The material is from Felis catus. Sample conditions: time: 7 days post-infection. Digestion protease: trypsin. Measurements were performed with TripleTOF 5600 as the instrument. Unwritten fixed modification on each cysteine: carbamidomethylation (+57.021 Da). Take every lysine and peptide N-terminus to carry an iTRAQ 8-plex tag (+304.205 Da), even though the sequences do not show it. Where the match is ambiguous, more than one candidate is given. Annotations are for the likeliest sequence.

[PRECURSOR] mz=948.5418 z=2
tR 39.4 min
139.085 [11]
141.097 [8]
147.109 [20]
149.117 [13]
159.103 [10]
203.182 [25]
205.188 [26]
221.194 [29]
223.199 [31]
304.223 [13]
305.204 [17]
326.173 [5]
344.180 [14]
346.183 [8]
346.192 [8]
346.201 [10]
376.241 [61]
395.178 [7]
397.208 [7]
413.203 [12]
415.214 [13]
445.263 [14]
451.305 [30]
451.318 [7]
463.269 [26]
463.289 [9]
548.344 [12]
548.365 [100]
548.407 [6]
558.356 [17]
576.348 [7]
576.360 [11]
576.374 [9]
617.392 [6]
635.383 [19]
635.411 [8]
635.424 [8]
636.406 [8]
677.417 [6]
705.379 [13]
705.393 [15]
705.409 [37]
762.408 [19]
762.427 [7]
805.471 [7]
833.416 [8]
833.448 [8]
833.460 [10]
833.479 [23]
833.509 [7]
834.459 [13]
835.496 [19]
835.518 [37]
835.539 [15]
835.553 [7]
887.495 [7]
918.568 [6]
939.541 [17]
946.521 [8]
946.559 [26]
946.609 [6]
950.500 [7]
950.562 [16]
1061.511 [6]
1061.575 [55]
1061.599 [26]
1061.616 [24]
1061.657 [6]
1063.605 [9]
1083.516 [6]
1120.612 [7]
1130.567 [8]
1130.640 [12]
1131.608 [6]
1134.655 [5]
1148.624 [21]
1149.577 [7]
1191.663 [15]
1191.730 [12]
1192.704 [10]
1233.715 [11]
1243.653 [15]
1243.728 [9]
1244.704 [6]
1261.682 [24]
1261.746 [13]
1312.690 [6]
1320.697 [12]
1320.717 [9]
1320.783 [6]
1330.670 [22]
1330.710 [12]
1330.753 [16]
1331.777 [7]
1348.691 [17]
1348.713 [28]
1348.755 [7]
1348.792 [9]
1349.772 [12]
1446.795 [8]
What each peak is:
ion	m/z
y1	451.318
y2	548.365
y3	635.411
y5	835.518
y6	950.562
y8	1134.655
y10	1320.717
b2	463.289
b3	576.360
b4	705.409
b5	762.427
b6	833.460
b7	946.559
b8	1061.575
b9	1148.624
b10	1261.682
b11	1348.713
y3-H2O	617.392
b2-H2O	445.263
b3-H2O	558.356
b11-H2O	1330.710
a4	677.417
a6	805.471
a9	1120.612
precursor-H2O++	939.541
Proposed sequence: ASLEGALDSLSPK (confidence 99%)
Modifications: only the fixed ones
Formula: C69[13C]14H142N20[15N]2O27
Mass error: -7.1 ppm
Matched intensity: 34%
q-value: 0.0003